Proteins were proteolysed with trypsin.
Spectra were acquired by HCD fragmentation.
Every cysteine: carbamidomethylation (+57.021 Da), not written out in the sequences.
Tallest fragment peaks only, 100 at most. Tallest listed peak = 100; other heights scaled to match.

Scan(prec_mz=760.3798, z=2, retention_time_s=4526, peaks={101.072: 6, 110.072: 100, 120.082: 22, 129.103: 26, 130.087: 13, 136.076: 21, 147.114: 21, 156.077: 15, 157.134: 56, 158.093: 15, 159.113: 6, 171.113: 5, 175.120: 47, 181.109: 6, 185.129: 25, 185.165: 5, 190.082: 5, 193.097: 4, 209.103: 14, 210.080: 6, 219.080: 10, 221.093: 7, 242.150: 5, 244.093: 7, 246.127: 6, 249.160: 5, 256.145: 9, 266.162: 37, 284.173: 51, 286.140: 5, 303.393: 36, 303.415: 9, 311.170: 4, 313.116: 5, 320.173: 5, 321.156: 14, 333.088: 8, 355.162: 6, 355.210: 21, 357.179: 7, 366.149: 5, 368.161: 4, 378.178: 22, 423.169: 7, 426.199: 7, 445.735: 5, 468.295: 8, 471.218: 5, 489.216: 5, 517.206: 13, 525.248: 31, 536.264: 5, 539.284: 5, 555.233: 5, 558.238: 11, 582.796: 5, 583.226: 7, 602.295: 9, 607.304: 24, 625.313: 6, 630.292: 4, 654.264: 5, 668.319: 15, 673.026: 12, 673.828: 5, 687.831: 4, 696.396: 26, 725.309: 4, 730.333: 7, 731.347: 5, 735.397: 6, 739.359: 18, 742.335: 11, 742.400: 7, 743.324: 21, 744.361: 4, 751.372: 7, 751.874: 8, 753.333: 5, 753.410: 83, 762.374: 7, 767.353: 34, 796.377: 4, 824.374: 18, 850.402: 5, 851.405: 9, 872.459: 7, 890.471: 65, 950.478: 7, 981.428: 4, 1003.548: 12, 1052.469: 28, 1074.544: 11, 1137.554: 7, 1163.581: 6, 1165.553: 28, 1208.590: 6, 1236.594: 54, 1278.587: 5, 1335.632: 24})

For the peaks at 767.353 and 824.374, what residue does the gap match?
The distance between the peaks is 57.021, which fits the residue mass of glycine (G), 57.021.

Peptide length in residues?
Residues: 14.

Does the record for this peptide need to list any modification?
No modifications to list.

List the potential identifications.
AIGDCIHGPMLAHK (99%)

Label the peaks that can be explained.
110.072 is immonium H, 129.103 is y1-H2O, 130.087 is y1-NH3, 147.114 is y1, 157.134 is a2, 171.113 is internal IG, 181.109 is internal AH-CO, 185.129 is b2, 209.103 is internal AH, 242.150 is b3, 266.162 is y2-H2O, 284.173 is y2, 286.140 is internal IGD, 333.088 is internal GDC, 355.210 is y3, 357.179 is b4, 445.735 is y8^2+, 468.295 is y4, 489.216 is a5, 517.206 is b5, 602.295 is a6, 630.292 is b6, 668.319 is y12^2+, 696.396 is y6, 739.359 is a7, 751.372 is prec-H2O^2+, 751.874 is prec-NH3^2+, 753.410 is y7, 767.353 is b7, 796.377 is a8, 824.374 is b8, 890.471 is y8, 1003.548 is y9, 1052.469 is b10, 1137.554 is a11, 1163.581 is y10, 1165.553 is b11, 1208.590 is a12, 1236.594 is b12, 1335.632 is y12

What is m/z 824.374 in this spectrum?
That peak, m/z 824.374, is b8: the first 8 residues (AIGDCIHG), charge 1+.

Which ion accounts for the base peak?
At m/z 110.072: immonium H, corresponding to the immonium ion of histidine.

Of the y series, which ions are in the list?
y1, y2, y3, y4, y6, y7, y8, y9, y10 and y12.

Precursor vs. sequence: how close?
Theory gives m/z 760.3790; the error is then +1.0 ppm.